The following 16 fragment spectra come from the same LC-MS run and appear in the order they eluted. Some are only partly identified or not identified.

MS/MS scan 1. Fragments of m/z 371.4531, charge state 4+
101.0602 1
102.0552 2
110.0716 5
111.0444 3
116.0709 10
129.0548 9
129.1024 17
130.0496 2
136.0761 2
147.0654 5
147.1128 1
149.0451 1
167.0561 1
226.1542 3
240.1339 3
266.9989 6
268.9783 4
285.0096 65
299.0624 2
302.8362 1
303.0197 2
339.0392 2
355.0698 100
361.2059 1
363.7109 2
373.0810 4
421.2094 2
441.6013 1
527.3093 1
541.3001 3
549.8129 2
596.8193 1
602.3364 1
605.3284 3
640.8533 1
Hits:
1. KPEKERIEAQASP (strong)
Error: -0.3 ppm | Cleavages seen: 5 of 12 | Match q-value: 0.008
Matched peaks: 102.0552 immonium E, 116.0709 y1, 226.1542 b2, 361.2059 b9^3, 541.3001 b9^2, 596.8193 b10-NH3^2, 605.3284 b10^2, 640.8533 b11^2

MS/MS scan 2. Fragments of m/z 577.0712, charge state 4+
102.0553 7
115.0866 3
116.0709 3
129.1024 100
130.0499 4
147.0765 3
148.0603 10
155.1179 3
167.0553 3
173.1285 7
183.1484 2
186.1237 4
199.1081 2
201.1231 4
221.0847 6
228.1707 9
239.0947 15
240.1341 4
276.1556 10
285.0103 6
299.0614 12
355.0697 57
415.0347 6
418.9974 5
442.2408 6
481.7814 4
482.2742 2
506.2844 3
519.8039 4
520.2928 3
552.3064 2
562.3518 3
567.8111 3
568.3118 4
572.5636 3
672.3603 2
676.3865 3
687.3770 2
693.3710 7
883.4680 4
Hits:
1. VKKEGGKATVETDTGKTVTVKE (weak)
Matched peaks: 102.0553 immonium E, 130.0499 y1-H2O, 148.0603 y1, 228.1707 b2, 276.1556 y2, 481.7814 y9^2, 552.3064 y21^4, 572.5636 p-H2O^4, 672.3603 b13^2, 676.3865 y6, 693.3710 y20^3

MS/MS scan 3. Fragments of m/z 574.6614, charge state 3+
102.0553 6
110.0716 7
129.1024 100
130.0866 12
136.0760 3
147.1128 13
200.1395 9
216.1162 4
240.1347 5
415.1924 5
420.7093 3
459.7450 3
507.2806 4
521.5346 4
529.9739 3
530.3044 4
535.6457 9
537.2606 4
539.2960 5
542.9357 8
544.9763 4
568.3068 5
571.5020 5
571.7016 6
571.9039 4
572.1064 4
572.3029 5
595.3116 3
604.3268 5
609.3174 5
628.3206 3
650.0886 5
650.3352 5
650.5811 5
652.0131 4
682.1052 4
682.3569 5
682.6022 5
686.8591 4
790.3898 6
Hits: not identified

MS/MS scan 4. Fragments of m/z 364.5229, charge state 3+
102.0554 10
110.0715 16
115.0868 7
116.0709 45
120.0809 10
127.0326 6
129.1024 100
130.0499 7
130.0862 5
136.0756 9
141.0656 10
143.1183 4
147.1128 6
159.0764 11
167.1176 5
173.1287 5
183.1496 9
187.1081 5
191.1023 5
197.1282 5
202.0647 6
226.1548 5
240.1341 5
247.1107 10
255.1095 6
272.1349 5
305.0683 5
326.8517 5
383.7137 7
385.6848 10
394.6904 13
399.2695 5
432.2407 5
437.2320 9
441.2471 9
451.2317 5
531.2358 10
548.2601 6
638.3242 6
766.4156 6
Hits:
1. DRMQKEITA (strong)
Error: +2.5 ppm | Cleavages seen: 4 of 8 | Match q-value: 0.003
Matched peaks: 102.0554 immonium E, 191.1023 y2, 255.1095 b2-NH3, 272.1349 b2, 385.6848 b6-H2O^2, 394.6904 b6^2, 451.2317 b7^2, 531.2358 b4

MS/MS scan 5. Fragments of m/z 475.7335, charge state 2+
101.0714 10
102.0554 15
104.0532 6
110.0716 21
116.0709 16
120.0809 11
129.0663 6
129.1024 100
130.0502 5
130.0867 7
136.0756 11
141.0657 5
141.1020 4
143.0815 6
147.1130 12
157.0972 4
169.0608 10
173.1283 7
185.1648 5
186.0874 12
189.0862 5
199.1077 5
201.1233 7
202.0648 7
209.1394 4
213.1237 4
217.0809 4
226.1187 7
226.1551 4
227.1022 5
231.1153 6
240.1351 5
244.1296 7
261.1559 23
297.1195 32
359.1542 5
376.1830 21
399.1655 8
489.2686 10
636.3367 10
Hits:
1. EGQFIDNK (very strong)
Error: +2.0 ppm | Cleavages seen: 5 of 7 | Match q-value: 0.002
Matched peaks: 101.0714 immonium Q, 102.0554 a1, 120.0809 immonium F, 129.1024 y1-H2O, 130.0867 y1-NH3, 147.1130 y1, 169.0608 b2-H2O, 244.1296 y2-NH3, 261.1559 y2, 297.1195 b3-H2O, 359.1542 y3-NH3, 376.1830 y3, 489.2686 y4, 636.3367 y5

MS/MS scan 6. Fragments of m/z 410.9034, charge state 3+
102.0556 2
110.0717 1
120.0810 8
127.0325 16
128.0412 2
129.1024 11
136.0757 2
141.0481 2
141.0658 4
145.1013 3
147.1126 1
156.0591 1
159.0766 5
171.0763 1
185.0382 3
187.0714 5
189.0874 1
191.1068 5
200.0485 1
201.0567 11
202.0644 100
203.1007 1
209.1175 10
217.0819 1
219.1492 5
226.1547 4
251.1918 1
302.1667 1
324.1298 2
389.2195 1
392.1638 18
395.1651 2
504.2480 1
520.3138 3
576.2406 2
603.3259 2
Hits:
1. DKEIEDLKIK (weak)
Matched peaks: 102.0556 immonium E, 129.1024 y1-H2O, 147.1126 y1, 251.1918 y4^2

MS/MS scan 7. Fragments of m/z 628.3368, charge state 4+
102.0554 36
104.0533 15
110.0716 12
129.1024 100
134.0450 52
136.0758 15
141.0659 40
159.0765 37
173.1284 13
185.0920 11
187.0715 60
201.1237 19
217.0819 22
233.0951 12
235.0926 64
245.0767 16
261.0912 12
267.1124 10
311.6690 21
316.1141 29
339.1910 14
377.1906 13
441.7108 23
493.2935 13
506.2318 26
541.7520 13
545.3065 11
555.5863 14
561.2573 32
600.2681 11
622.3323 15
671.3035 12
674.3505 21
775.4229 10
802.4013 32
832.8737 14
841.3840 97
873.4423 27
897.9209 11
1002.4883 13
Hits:
1. ADEMYLKGKLVKKEGGKATVETD (weak)
Matched peaks: 102.0554 immonium E, 104.0533 immonium M, 134.0450 y1, 136.0758 immonium Y, 159.0765 a2, 187.0715 b2, 217.0819 y2-H2O, 235.0926 y2, 316.1141 b3, 545.3065 b14^3, 775.4229 y21^3, 802.4013 y8-H2O
Apparently also in the isolation window: KVQHEMEEAQERADIA (3+, m/z 628.64): 622.3323 b5, 674.3505 y6, 873.4423 y8, 1002.4883 y9

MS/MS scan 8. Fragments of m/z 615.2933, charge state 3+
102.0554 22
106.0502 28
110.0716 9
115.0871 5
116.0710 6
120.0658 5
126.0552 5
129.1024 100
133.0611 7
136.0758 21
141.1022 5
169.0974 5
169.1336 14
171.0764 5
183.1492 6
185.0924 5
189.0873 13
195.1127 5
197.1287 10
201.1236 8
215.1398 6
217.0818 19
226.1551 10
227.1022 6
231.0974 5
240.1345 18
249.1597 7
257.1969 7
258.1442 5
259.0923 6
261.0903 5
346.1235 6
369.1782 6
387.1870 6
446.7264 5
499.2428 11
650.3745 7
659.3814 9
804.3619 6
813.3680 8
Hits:
1. EKEKSEYKMEIDDLS (strong)
Error: +1.3 ppm | Cleavages seen: 4 of 14 | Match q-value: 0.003
Matched peaks: 102.0554 a1, 106.0502 y1, 136.0758 immonium Y, 185.0924 b3-H2O^2, 201.1236 y2-H2O, 240.1345 b2-H2O, 258.1442 b2, 369.1782 b3-H2O, 387.1870 b3, 804.3619 b13-H2O^2, 813.3680 b13^2

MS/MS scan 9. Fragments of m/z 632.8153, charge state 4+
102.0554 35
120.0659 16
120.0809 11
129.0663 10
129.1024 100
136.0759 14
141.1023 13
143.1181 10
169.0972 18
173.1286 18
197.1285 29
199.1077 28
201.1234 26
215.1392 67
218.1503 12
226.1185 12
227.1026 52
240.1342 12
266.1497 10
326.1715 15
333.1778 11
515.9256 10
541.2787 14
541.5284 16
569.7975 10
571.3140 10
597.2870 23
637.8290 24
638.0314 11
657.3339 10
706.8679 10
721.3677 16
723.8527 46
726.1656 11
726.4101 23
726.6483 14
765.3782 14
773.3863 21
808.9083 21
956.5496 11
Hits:
1. EVKEEPAEAVGDWRKNIEDKAD (weak)
Matched peaks: 102.0554 a1, 201.1234 a2, 333.1778 y3, 515.9256 y13^3, 597.2870 b5-H2O, 637.8290 y10^2, 723.8527 y12^2, 765.3782 b7-H2O, 773.3863 y13^2, 808.9083 y14^2

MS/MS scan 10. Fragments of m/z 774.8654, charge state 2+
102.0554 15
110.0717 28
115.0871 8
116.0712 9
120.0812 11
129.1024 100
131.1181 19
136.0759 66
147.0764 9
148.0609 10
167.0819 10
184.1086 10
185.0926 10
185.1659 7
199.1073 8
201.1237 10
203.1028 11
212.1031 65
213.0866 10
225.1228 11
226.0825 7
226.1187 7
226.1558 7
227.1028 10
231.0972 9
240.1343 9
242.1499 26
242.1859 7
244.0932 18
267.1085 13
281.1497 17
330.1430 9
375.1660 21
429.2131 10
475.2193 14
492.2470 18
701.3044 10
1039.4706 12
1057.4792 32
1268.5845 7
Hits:
1. ENLKGGDDLDPNYV (weak)
Matched peaks: 102.0554 a1, 136.0759 immonium Y, 226.0825 b2-H2O, 244.0932 b2, 281.1497 y2, 375.1660 internal-PNY, 475.2193 y4-NH3, 492.2470 y4, 1039.4706 b10-H2O, 1057.4792 b10, 1268.5845 b12

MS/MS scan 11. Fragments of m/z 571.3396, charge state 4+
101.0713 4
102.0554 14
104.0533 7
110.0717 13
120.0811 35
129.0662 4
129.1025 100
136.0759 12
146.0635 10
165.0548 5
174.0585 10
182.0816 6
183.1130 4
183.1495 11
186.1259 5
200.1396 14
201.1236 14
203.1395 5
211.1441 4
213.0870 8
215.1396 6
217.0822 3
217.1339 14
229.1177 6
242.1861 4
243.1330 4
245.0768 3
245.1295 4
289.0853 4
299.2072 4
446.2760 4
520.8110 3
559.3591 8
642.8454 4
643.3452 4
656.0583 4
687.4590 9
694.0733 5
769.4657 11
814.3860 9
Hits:
1. AKVGKADKEIEDLKIKVVDLA (strong)
Error: +1.6 ppm | Cleavages seen: 5 of 20 | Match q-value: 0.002
Matched peaks: 102.0554 immonium E, 183.1130 b2-NH3, 200.1396 b2, 203.1395 y2, 299.2072 b3, 520.8110 b10^2, 642.8454 b12^2, 643.3452 b12^2+i, 694.0733 b19^3

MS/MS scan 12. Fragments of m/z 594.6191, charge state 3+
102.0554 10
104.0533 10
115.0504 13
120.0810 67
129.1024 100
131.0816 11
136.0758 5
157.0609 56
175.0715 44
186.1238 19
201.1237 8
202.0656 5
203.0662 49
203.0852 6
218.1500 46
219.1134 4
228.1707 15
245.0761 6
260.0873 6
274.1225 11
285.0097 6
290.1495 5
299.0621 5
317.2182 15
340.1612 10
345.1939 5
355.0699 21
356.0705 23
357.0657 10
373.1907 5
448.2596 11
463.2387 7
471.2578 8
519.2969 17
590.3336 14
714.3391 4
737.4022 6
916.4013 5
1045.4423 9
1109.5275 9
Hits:
1. SDGDGKIGADEFAAMVKA (very strong)
Error: +3.0 ppm | Cleavages seen: 10 of 17 | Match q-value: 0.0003
Matched peaks: 102.0554 immonium E, 104.0533 immonium M, 120.0810 immonium F, 175.0715 a2, 186.1238 internal-GK, 201.1237 y2-NH3, 203.0662 b2, 203.0852 internal-AM, 218.1500 y2, 219.1134 internal-FA, 228.1707 internal-VK, 245.0761 internal-DE, 260.0873 b3, 274.1225 internal-AAM, 290.1495 internal-FAA, 317.2182 y3, 373.1907 internal-AAMV, 448.2596 y4, 519.2969 y5, 590.3336 y6, 737.4022 y7, 916.4013 b10, 1045.4423 b11, 1109.5275 y11

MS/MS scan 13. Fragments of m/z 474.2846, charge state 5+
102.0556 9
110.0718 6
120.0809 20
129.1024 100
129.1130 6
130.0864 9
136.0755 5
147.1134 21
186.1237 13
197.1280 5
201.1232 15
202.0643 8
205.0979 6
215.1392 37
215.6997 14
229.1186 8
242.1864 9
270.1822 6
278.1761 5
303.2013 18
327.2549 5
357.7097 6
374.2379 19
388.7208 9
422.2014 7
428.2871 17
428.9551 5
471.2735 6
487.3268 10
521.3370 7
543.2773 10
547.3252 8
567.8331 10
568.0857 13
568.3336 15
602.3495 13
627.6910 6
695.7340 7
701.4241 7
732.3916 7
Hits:
1. VGKADKEIEDLKIKVVDLAGVK (strong)
Error: +3.4 ppm | Cleavages seen: 8 of 21 | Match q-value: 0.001
Matched peaks: 102.0556 immonium E, 129.1024 a2, 130.0864 y1-NH3, 147.1134 y1, 186.1237 internal-GK, 201.1232 internal-DL-CO, 229.1186 internal-DL, 242.1864 internal-LK, 303.2013 y3, 374.2379 y4, 428.2871 y12^3, 487.3268 y5, 521.3370 y10^2, 543.2773 b10^2, 602.3495 y6, 627.6910 b17^3, 701.4241 y7

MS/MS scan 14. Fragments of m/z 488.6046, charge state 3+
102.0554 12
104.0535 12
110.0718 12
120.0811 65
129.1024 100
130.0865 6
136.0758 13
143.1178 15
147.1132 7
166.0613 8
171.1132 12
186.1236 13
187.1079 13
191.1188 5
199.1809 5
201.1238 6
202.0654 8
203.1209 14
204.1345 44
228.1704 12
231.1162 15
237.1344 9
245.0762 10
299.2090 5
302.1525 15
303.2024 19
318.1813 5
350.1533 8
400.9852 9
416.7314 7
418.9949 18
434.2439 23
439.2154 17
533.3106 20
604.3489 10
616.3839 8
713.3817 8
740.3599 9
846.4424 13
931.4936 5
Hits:
1. GKIGIDEFAVMVKG (very strong)
Error: +4.5 ppm | Cleavages seen: 8 of 13 | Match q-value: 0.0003
Matched peaks: 102.0554 immonium E, 104.0535 immonium M, 120.0811 immonium F, 186.1236 b2, 187.1079 y2-NH3, 204.1345 y2, 299.2090 b3, 302.1525 internal-AVM, 303.2024 y3, 318.1813 internal-FAV, 434.2439 y4, 533.3106 y5, 604.3489 y6, 713.3817 b7, 931.4936 b9

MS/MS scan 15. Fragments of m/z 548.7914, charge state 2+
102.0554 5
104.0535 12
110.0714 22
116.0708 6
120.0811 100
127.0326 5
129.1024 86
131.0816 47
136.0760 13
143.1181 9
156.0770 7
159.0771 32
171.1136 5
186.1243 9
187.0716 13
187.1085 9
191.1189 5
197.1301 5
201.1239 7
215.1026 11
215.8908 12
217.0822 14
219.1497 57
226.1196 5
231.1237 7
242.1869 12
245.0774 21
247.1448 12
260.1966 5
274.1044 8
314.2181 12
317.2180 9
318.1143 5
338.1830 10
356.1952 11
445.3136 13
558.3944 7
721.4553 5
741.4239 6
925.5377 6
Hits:
1. DEMYLKGKL (very strong)
Error: +4.4 ppm | Cleavages seen: 6 of 8 | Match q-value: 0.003
Matched peaks: 102.0554 immonium E, 104.0535 immonium M, 136.0760 immonium Y, 217.0822 a2, 242.1869 y2-H2O, 245.0774 b2, 260.1966 y2, 317.2180 y3, 445.3136 y4, 558.3944 y5, 721.4553 y6

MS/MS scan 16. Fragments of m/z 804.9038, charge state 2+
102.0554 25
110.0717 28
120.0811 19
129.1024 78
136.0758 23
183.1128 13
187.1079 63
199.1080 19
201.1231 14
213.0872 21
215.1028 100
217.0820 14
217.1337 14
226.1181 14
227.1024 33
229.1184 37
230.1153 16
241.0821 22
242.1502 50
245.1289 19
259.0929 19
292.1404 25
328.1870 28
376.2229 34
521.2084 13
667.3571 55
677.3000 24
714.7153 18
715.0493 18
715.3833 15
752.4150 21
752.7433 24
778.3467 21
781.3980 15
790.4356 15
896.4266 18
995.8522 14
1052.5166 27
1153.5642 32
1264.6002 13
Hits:
1. DVIQTGVDNPGHPFI (very strong)
Error: -0.8 ppm | Cleavages seen: 8 of 14 | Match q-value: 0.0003
Matched peaks: 110.0717 immonium H, 120.0811 immonium F, 187.1079 a2, 215.1028 b2, 217.1337 internal-PF-CO, 230.1153 internal-QT, 242.1502 internal-IQ, 245.1289 internal-PF, 292.1404 internal-PGH, 328.1870 b3, 376.2229 y3, 667.3571 y6, 781.3980 y7, 896.4266 y8, 1052.5166 y10, 1153.5642 y11, 1264.6002 y12-NH3

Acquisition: Sample from Siniperca chuatsi. The study profiles the peptidome of Chouguiyu, a traditional fermented mandarin fish, after 0, 4 and 8 days of fermentation, with three samples per time point. It aims to identify ACE inhibitory peptides, their precursor proteins, and the microbes whose proteases may form them. Digestion protocol: none (no protease). Setup: Q Exactive HF, HCD.